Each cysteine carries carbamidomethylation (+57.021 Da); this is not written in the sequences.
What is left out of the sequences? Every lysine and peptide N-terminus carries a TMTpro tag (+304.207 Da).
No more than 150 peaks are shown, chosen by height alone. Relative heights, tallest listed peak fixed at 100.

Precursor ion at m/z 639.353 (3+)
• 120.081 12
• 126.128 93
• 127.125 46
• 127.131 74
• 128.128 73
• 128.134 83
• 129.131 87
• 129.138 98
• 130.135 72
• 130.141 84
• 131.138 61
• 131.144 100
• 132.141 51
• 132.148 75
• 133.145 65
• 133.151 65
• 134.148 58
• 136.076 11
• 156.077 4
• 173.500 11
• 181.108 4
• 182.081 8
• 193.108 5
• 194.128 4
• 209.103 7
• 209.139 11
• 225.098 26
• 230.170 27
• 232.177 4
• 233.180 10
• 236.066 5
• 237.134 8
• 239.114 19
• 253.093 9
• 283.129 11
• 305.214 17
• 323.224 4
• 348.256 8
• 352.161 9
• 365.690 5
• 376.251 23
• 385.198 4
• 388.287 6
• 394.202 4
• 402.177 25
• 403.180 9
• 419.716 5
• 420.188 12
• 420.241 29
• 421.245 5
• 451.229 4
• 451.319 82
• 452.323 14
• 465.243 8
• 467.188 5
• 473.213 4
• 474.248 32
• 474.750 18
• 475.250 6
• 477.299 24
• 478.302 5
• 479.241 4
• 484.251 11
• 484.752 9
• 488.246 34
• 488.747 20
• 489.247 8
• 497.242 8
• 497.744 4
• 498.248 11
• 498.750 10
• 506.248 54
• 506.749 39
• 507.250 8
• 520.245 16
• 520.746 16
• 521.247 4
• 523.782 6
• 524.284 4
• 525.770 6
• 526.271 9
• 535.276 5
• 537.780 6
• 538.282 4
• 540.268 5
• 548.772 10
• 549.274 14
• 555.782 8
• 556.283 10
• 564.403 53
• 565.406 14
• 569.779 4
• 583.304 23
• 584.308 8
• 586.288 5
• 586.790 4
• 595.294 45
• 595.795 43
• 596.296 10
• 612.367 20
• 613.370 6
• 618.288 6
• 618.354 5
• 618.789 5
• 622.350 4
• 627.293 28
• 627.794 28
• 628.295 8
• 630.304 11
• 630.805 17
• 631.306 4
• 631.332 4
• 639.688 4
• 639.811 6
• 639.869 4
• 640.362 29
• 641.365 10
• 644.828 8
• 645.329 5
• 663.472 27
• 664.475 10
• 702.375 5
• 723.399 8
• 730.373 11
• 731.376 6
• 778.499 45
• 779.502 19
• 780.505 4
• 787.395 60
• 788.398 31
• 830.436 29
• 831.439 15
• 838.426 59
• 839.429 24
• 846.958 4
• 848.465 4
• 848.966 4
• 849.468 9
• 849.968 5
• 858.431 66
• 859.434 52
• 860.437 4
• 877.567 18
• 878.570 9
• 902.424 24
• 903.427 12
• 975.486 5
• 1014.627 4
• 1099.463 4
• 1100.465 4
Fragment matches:
  451.319 y1 +K
  564.403 y2 +I
  663.472 y3 +V
  778.499 y4 +D
  877.567 y5 +V
  1014.627 y6 +H
  376.251 b1 +A
  477.299 b2 +T
  787.395 b4 +YM[Oxidation]
  902.424 b5 +D
  520.245 b6(2+) +H
  569.779 b7(2+) +V
  627.293 b8(2+) +D
  622.350 b3-H2O
  723.399 b4-CH4SO
  838.426 b5-CH4SO
  975.486 b6-CH4SO
  618.288 b8-H2O(2+)
  348.256 a1
  612.367 a3
  352.161 internal DHV
  451.229 internal HVDV
  467.188 internal DHVD
  136.076 Y immonium
  305.214 intact tag
  126.128 reporter
  127.125 reporter
  127.131 reporter
  128.128 reporter
  128.134 reporter
  129.131 reporter
  129.138 reporter
  130.135 reporter
  130.141 reporter
  131.138 reporter
  131.144 reporter
  132.141 reporter
  132.148 reporter
  133.145 reporter
  133.151 reporter
  134.148 reporter
  452.323 y1 isotope
  478.302 b2 isotope
  520.746 b6(2+) isotope
  521.247 b6(2+) 2nd isotope
  565.406 y2 isotope
  613.370 a3 isotope
  618.789 b8-H2O(2+) isotope
  627.794 b8(2+) isotope
  628.295 b8(2+) 2nd isotope
  664.475 y3 isotope
  779.502 y4 isotope
  780.505 y4 2nd isotope
  788.398 b4 isotope
  839.429 b5-CH4SO isotope
  878.570 y5 isotope
  903.427 b5 isotope
Candidates: {"ATYM[Oxidation]DHVDVIK": 0.99}
Chemical formula: C73[13C]14H140N16[15N]4O25S; Monoisotopic mass: 1915.0370 Da; Intensity explained: 63%; Bond coverage: 9 of 10

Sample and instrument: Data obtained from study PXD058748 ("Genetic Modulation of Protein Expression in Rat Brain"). The material is from Rattus norvegicus. Sample details: material: whole brain. Enzyme: trypsin. Fragmentation by HCD; spectra measured on Orbitrap Fusion.